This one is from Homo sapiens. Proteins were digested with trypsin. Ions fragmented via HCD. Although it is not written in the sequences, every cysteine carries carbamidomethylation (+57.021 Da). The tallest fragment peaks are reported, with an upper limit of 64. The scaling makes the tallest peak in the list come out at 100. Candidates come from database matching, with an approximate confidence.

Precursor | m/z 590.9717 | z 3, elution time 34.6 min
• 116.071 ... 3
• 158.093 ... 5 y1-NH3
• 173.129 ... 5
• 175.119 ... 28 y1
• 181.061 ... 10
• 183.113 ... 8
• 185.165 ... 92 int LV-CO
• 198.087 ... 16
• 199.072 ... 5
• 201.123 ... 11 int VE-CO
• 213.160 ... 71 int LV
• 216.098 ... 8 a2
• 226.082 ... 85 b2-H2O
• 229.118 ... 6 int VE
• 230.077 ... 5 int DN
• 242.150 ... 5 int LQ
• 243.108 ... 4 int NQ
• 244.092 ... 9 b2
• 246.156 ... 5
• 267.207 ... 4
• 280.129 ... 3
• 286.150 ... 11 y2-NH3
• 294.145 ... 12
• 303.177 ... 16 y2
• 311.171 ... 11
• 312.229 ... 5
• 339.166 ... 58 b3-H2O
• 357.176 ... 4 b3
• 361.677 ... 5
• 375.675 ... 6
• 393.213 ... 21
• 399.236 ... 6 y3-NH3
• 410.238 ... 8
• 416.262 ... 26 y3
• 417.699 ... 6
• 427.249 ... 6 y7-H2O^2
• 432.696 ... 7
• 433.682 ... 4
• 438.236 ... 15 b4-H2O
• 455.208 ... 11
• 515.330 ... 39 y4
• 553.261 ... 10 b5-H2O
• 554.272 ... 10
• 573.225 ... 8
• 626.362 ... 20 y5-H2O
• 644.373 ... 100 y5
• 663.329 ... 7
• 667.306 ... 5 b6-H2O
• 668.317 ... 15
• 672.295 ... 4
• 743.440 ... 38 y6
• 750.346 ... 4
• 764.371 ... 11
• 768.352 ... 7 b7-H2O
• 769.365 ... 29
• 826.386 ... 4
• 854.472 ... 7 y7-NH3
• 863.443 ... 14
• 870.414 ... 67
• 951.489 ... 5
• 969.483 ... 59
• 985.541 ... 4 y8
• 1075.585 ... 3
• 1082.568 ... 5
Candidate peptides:
1. (+42.01)-SNLVDNTNQVEVLQR	very strong
Formula: C73H123N23O28; Calculated monoisotopic mass: 1769.8908 Da; Explained intensity: 64%; Observed mass: 1769.893 Da; Order not fixed by the main ion series: S1-N2, V4-T7, N8-Q9